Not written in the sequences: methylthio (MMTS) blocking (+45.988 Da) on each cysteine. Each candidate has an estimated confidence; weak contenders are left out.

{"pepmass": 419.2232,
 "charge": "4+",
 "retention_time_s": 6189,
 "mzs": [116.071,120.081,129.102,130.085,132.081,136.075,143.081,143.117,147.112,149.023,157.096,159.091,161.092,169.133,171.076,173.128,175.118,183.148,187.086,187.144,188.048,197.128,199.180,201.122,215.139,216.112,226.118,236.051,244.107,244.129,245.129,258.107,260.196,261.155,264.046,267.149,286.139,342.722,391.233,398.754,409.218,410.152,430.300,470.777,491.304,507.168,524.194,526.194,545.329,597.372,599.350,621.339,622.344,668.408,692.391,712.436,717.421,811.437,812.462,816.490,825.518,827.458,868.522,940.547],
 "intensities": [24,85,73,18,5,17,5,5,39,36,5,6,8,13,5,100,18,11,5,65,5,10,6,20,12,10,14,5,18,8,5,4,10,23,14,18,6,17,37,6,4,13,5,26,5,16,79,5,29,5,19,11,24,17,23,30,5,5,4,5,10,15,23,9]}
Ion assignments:
* 147.112 = y1
* 261.155 = y2
* 410.152 = y3
* 524.194 = y4
* 129.102 = b2²⁺
* 599.350 = b5
* 712.436 = b6
* 825.518 = b7
* 940.547 = b8
* 470.777 = b8²⁺
* 130.085 = y1-NH3
* 244.129 = y2-NH3
* 507.168 = y4-NH3
Call: KKNDLILDPINCNK [0.99]
Mods: only the fixed ones
Molecular formula: C71H124N20O22S2
Theoretical neutral mass: 1672.8640 Da
Error: -0.2 ppm
Intensity explained: 31%
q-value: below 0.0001
Taxon: Saccharomyces cerevisiae
Measured neutral mass: 1672.864 Da
Stretches of unproven order: N3-L5, P9-I10

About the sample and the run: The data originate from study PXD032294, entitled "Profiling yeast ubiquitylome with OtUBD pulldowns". The biological material was derived from Saccharomyces cerevisiae. Sample details: material: whole cell lysate, affinity pulldown eluate; medium: YPD; time: mid-exponential phase. The protease here was trypsin. The spectra were recorded on Q Exactive.